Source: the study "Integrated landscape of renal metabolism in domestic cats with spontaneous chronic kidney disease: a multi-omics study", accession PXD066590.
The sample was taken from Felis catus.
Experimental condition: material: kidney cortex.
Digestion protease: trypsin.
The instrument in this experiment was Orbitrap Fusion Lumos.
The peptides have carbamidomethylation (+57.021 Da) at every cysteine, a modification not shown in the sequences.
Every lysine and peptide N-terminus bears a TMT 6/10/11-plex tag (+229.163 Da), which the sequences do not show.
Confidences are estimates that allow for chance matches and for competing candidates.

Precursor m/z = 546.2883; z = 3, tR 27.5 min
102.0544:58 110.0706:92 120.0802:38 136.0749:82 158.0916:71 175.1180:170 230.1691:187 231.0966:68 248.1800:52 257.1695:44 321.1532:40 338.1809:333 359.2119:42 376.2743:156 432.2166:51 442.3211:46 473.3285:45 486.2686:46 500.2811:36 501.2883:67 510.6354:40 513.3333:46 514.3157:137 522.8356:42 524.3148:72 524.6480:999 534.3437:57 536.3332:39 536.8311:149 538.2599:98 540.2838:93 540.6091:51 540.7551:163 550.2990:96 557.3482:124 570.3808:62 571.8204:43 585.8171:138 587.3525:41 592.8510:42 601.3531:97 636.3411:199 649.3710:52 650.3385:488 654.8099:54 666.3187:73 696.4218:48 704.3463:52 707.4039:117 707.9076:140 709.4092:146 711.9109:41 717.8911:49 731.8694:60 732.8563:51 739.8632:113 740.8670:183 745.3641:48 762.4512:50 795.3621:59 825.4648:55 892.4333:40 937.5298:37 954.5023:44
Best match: VLDREEQAEYR
Certainty: firm
Formula: C67[13C]4H114N19[15N]O24 | Calculated monoisotopic mass: 1635.8419 Da | Precursor mass error: +0.7 ppm | Explained intensity: 41% | Cleavages seen: 9 of 10 | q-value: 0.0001 | Protein's organism: Felis catus
Assigned peaks: 102.05 (imm E), 136.07 (imm Y), 158.09 (y1-NH3), 175.12 (y1), 230.17 (tag ion), 321.15 (y2-NH3), 338.18 (y2), 442.32 (b2), 486.27 (b6 2+), 538.26 (y4), 540.28 (p-H2O 3+), 540.61 (p-NH3 3+), 540.76 (y8 2+), 550.30 (b7 2+), 557.35 (b3), 585.82 (b8 2+), 650.34 (b9 2+), 654.81 (y10 2+), 666.32 (y5), 696.42 (b4-NH3), 731.87 (b10 2+), 795.36 (y6), 825.46 (b5-NH3), 954.50 (b6-NH3)